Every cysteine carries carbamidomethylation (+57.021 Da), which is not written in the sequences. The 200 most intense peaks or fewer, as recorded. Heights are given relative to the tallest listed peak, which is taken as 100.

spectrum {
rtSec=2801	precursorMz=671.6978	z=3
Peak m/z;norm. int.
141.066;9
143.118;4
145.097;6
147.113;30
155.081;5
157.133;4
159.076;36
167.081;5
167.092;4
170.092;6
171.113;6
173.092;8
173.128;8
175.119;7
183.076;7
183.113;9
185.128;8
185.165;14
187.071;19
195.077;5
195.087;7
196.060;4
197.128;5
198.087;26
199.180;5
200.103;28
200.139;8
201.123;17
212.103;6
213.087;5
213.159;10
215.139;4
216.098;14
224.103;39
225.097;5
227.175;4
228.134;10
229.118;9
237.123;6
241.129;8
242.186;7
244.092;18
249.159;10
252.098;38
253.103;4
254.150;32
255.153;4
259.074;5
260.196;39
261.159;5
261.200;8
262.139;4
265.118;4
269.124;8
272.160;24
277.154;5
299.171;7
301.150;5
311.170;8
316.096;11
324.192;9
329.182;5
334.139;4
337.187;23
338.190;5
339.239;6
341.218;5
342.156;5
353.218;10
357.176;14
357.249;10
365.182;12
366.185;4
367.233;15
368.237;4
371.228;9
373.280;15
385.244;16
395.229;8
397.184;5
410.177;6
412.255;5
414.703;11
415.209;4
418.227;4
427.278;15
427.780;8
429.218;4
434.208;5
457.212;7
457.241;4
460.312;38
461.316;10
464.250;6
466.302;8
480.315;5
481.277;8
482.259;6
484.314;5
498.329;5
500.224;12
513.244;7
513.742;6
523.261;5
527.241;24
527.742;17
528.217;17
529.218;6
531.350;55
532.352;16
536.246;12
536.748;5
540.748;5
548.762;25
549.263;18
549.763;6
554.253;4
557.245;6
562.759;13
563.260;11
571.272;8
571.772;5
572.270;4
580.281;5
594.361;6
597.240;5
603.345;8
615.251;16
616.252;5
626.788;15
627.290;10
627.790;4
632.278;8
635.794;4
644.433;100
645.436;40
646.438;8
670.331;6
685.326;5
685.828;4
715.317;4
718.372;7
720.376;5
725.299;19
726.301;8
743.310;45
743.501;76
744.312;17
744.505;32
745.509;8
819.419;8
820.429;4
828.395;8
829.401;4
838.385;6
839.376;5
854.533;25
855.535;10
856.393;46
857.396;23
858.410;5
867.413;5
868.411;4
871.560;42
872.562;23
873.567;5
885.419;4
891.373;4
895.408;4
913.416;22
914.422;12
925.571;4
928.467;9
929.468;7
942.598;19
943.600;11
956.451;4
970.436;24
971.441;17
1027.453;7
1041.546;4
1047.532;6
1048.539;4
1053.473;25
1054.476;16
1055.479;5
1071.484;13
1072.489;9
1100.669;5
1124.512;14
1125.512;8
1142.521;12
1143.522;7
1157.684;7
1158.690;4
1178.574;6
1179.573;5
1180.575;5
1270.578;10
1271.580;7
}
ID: no peptide assigned
Observed mass: 2012.072 Da

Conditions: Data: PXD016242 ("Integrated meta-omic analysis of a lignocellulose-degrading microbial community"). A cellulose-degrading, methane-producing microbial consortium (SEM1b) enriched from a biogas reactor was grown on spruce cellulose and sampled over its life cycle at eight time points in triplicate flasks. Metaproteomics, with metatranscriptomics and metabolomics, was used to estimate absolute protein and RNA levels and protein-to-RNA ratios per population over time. Recorded for this sample: organism: SEM1b microbial consortium (Ruminiclostridium thermocellum, Coprothermobacter proteolyticus, Methanothermobacter thermautotrophicus and others); material: cells from culture; medium: spruce cellulose medium; time: 13 h. The protease here was trypsin. Fragmentation by HCD; spectra measured on Q Exactive.